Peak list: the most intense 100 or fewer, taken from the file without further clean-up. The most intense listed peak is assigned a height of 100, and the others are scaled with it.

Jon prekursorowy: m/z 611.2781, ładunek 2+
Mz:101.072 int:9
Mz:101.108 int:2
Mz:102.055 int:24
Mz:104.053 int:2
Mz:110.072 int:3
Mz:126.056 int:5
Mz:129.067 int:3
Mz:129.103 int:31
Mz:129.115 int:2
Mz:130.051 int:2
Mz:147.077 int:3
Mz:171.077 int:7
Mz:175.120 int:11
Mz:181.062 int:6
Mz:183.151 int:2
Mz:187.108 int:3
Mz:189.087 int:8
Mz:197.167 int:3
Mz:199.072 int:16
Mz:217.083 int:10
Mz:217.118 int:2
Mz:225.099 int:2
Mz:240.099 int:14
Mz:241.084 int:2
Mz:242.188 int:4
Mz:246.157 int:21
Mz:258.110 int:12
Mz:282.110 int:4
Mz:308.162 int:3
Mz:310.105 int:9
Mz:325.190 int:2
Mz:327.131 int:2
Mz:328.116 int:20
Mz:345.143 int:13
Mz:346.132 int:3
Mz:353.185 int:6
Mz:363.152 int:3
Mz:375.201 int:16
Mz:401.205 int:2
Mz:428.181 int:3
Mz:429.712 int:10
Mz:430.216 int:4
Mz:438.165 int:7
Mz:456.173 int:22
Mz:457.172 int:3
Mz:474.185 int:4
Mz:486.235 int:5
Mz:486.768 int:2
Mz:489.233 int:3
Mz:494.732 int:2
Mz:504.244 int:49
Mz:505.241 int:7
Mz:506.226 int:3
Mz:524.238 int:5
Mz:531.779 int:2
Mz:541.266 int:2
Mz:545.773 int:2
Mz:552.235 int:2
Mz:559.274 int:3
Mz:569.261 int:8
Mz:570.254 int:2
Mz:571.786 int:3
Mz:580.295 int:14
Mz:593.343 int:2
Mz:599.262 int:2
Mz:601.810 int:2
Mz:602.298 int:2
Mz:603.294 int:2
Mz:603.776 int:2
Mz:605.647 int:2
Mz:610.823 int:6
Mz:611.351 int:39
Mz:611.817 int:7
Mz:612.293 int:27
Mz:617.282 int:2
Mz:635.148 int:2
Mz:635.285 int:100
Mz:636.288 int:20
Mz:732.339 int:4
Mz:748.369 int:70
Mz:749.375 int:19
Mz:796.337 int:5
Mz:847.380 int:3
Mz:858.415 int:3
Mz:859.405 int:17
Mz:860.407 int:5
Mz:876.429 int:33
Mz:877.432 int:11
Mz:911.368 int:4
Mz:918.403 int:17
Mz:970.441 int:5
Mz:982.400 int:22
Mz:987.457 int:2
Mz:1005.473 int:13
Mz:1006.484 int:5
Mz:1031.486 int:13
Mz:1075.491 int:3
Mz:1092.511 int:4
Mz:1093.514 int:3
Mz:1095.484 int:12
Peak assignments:
175.12 → y1
246.16 → y2
375.20 → y3
504.24 → y4
635.29 → y5
748.37 → y6
876.43 → y7
1005.47 → y8
1092.51 → y9
217.08 → b2
474.19 → b4
486.24 → y4-H2O
858.42 → y7-H2O
859.41 → y7-NH3
429.71 → y7-H2O²⁺
987.46 → y8-H2O
494.73 → y8-NH3²⁺
199.07 → b2-H2O
328.12 → b3-H2O
456.17 → b4-H2O
569.26 → b5-H2O
102.06 → a1
189.09 → a2
240.10 → internal EQ-H2O
258.11 → internal EQ
327.13 → internal SEQ-H2O
345.14 → internal SEQ
101.07 → immonium Q
104.05 → immonium M
129.12 → immonium R
430.22 → y7-H2O²⁺ 13C
457.17 → b4-H2O 13C
636.29 → y5 13C
749.38 → y6 13C
860.41 → y7-NH3 13C
877.43 → y7 13C
1006.48 → y8 13C
1093.51 → y9 13C
Assignment: ESEQLMEEAR
Confidence: 0.99
Molecular formula: C48H80N14O21S; Theoretical neutral mass: 1220.5343 Da; Precursor mass error: +6.0 ppm; Matched intensity: 62%; Bonds covered: 9 of 9; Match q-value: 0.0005; Precursor neutral mass: 1220.542 Da

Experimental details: Taxonomy: Desulfofundulus sp. TPOSR. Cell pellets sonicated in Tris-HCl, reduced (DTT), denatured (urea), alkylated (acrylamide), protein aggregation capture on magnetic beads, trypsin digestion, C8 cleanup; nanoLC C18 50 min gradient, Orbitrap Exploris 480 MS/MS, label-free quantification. Sample details: strain: TPOSR (DSM 110707); genome: GCF_011393055.1; material: cells; time: mid-exponential phase. Proteins were proteolysed with trypsin. MS2 spectra: HCD, acquired on Orbitrap Exploris 480.